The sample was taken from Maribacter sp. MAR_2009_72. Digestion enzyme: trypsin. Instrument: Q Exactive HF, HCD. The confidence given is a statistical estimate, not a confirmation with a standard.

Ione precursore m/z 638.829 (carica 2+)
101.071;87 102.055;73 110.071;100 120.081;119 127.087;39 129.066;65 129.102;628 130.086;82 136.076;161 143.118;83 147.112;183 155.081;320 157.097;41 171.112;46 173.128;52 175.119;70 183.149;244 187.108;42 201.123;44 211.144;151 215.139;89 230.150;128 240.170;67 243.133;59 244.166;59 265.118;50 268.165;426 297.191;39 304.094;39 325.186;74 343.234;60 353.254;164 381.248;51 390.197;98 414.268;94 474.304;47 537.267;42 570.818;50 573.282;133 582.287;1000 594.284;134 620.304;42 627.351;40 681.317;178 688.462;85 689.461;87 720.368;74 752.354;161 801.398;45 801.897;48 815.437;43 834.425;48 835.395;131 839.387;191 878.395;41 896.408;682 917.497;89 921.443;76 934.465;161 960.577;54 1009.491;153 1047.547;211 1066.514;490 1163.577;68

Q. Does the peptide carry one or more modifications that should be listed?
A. No modifications to list.

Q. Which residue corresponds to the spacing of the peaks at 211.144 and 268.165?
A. Difference 57.021, in line with glycine (G) (residue mass 57.021).

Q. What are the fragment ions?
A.
ion	m/z
y(13)++	582.287
y(10)+	896.408
y(1)-H2O+	129.102
y(12)+	1066.514
b(3)+	268.165
int(PG)	155.081
a(2)+	183.149
y(9)+	839.387
y(1)+	147.112
y(7)+	681.317
a(4)+	353.254
y(8)+	752.354
y(11)+	1009.491
b(2)+	211.144
y(6)+	594.284
y(13)-H2O++	573.282
F immonium	120.081
y(4)+	390.197
int(GL-CO)	143.118
y(1)-NH3+	130.086
int(PGLG)	325.186
E immonium	102.055
a(3)+	240.170
b(4)+	381.248
int(GL)	171.112
y(5)+	537.267
y(10)-H2O+	878.395
int(PG-CO)	127.087

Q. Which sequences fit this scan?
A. LPGLGSASGFGGEK - almost certain

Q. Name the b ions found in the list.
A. b2, b3 and b4.

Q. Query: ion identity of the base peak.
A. m/z 582.287 = y(13)++; the last 13 residues (PGLGSASGFGGEK), charge 2+.

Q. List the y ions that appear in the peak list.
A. y1, y4, y5, y6, y7, y8, y9, y10, y11, y12 and y13.

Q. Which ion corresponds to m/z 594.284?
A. m/z 594.284, ion y(6)+, the last 6 residues (GFGGEK), charge 1+.